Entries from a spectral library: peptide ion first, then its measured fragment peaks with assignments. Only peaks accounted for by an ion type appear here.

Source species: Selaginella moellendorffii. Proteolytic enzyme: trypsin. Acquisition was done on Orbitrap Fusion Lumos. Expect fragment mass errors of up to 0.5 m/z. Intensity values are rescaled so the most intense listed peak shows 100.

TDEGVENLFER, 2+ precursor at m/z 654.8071
451.44 27 <y3>
484.34 16 <b5-18>
502.27 39 <b5>
547.06 63 <y9^2>
564.56 15 <y4>
613.53 22 <b6-18>
678.51 30 <y5>
807.59 100 <y6>
808.58 45 <y6 13C>
858.65 23 <b8>
963.68 37 <y8>
Estimated probability: 0.99